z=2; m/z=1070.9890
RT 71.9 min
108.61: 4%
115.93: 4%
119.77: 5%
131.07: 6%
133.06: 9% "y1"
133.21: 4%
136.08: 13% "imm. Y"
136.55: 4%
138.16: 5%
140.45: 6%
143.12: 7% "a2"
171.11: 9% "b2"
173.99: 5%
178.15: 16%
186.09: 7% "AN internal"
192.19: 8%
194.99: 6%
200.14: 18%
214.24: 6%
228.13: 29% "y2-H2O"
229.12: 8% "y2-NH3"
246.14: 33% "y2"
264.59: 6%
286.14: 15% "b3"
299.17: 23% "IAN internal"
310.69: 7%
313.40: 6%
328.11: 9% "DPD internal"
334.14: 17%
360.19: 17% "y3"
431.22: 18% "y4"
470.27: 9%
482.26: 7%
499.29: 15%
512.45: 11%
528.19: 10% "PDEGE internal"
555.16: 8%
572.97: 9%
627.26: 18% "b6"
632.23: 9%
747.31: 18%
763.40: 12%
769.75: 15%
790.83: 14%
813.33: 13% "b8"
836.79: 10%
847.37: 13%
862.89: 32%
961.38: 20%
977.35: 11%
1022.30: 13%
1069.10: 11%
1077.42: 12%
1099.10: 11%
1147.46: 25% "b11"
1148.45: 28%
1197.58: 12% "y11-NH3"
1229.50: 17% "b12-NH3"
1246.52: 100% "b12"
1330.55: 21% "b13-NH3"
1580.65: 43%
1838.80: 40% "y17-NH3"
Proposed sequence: AVDPDEGENGYVTYSIANLN [0.99]
PTMs: none | Chemical formula: C92H137N23O36 | Precursor mass error: +1.8 ppm | Share of listed intensity explained: 50% | Bonds covered: 10 of 19 | Measured neutral mass: 2139.963 Da

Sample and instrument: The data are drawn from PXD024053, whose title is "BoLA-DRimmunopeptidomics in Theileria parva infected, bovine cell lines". The material is from Bos taurus. The peptides went into the measurement without being digested by a protease.